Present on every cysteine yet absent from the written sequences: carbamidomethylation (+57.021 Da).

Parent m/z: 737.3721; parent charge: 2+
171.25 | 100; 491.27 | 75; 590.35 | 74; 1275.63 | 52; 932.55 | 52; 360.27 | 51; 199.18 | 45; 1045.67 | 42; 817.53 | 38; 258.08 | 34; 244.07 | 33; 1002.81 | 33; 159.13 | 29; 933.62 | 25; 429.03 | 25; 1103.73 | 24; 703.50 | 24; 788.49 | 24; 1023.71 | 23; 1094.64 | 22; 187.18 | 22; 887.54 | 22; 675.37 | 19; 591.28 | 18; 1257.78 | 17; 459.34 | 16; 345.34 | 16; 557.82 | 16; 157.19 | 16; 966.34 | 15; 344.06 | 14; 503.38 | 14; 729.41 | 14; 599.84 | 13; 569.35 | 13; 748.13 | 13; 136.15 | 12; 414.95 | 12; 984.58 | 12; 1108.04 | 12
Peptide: VVDDLDNLVMANR
Probability correct: 99%
Modifications: none | Elemental formula: C61H104N18O22S | Calculated monoisotopic mass: 1472.7293 Da | Error: +0.2 ppm | Backbone bonds with an ion: 8 of 12 | Protein: NADH-quinone oxidoreductase subunit D (nuoD, A9W1N0) | Species: Methylorubrum extorquens | Precursor neutral mass: 1472.730 Da | Stretches of unproven order: A11-R13
Labelled peaks: 360.27 y3, 491.27 y4, 590.35 y5, 703.50 y6, 817.53 y7, 932.55 y8, 1045.67 y9, 1275.63 y11, 199.18 b2, 157.19 y1-H2O, 171.25 a2, 591.28 y5 isotope, 933.62 y8 isotope

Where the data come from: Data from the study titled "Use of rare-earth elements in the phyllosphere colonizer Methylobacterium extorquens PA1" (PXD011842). Sample species: Methylorubrum extorquens PA1. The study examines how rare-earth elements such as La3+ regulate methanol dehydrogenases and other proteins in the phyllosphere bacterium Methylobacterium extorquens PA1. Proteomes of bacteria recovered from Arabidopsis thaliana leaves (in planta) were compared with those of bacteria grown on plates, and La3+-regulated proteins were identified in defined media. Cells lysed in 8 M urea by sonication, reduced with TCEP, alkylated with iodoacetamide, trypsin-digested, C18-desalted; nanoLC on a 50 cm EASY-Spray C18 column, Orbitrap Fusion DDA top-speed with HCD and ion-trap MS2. Recorded for this sample: strain: PA1; material: bacterial cells. Cleavage enzyme: trypsin. Measured on Orbitrap Fusion (HCD). Fragment m/z values are accurate only to about 0.5.